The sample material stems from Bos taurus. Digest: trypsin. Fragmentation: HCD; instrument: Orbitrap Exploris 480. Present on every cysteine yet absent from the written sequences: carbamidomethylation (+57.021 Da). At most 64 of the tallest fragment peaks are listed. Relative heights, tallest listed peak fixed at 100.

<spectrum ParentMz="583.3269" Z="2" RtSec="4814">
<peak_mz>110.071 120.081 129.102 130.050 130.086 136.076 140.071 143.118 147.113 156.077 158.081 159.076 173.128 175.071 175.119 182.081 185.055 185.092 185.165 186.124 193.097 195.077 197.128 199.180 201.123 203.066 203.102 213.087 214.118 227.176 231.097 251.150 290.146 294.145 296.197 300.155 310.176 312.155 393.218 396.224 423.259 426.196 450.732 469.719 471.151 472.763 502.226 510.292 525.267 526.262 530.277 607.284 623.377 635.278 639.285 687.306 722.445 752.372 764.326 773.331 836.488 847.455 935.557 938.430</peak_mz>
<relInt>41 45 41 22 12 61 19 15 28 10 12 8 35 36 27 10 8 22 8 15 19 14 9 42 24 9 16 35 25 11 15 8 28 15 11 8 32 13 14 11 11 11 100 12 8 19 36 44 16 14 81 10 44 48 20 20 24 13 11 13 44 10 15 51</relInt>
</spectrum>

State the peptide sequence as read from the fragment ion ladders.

The precursor ion (m/z 583.3269, charge 2+) has a neutral mass of 1164.639 Da.

The y ladder begins at 19.018 (water plus a proton) and is read from the C-terminus:
y1 147.113: +128.095 = K
y2 310.176: +163.063 = Y
y3 423.259: +113.083 = L/I
y4 510.292: +87.033 = S
y5 623.377: +113.085 = L/I
y6 722.445: +99.068 = V
y7 836.488: +114.043 = N
y8 935.557: +99.069 = V
From: last y ion; to: whole peptide (MH+); difference: 230.09 = tentatively E + T, or M + V, order unknown

What the steps support is <230.09>VNVLSLYK; they leave the rest open. Any L could be I.

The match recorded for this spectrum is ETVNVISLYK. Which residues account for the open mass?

230.09: ET, 230.090 by calculation
Whole peptide: calculated 1164.639 Da, measured 1164.639.

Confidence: 99%
Marked peaks: 136.076 -> immonium Y; 836.488 -> y7; 510.292 -> y4; 623.377 -> y5; 129.102 -> y1-H2O; 213.087 -> b2-H2O; 310.176 -> y2; 147.113 -> y1; 722.445 -> y6; 203.102 -> a2; 525.267 -> b5-H2O; 231.097 -> b2; 935.557 -> y8; 312.155 -> b3-H2O; 130.086 -> y1-NH3; 426.196 -> b4-H2O; 423.259 -> y3